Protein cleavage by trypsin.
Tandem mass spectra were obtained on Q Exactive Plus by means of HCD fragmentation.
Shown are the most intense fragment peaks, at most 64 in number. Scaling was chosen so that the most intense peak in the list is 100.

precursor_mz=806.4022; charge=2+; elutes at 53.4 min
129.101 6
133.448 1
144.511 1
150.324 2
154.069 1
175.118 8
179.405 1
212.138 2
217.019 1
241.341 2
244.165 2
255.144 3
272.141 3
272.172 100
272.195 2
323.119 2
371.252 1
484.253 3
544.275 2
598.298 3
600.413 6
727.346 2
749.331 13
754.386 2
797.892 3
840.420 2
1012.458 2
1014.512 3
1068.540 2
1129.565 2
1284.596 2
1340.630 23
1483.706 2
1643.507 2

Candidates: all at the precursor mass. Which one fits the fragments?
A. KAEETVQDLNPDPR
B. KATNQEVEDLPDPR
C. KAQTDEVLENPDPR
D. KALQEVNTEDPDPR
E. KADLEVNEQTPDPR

(C)
Tally of matched b and y ions: 7 for A, 5 for B, 12 for C, 5 for D and 5 for E.

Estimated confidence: 99%
Labelled peaks: y_1+ 175.118 | y_2-NH3+ 255.144 | y_2+ 272.172 | y_4+ 484.253 | b_5+ 544.275 | y_5+ 598.298 | y_6+ 727.346 | b_7-H2O+ 754.386 | precursor-NH3++ 797.892 | y_7+ 840.420 | b_9+ 1014.512 | y_9+ 1068.540 | y_11+ 1284.596 | b_12+ 1340.630 | y_13+ 1483.706